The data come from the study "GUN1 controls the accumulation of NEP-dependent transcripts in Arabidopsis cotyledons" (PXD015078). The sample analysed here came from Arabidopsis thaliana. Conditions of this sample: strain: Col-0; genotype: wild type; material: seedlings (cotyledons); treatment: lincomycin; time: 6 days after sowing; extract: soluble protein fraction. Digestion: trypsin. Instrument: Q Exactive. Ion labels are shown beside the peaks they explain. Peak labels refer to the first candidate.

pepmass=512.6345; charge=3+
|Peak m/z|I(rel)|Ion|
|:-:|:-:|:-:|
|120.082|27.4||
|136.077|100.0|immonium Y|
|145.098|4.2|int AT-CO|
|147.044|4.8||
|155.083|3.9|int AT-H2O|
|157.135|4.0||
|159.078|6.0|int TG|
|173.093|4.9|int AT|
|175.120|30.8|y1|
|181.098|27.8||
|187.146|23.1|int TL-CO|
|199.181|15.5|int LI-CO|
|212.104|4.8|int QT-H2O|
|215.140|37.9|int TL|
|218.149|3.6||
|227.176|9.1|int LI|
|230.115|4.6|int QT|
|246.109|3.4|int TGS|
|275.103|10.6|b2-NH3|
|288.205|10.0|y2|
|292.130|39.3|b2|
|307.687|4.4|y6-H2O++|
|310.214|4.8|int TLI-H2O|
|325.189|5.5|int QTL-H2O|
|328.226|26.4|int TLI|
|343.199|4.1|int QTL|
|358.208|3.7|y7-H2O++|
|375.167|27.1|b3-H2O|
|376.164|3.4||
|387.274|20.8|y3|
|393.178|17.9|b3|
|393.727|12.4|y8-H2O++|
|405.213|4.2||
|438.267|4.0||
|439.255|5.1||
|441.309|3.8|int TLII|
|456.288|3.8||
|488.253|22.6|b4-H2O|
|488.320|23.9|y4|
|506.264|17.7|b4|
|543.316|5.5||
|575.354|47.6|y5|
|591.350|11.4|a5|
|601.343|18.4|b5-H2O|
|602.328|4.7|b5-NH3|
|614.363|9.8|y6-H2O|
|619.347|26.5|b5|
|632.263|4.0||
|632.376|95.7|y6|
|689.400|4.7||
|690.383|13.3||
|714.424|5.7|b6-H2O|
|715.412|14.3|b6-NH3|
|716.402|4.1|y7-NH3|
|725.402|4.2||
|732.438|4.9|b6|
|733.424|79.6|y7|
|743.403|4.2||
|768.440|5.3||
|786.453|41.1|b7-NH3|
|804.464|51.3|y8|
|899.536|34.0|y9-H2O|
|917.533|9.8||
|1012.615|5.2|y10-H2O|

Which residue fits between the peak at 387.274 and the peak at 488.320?
The residue matching the gap of 101.046 is threonine (T), residue mass 101.048.

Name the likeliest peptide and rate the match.
1. YQTLIIATGSTVLR	near certain

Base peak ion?
The signal at m/z 136.077 corresponds to immonium Y, namely the immonium ion of tyrosine.

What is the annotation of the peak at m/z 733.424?
That's y7 at m/z 733.424, in other words the last 7 residues (TGSTVLR), charge 1+.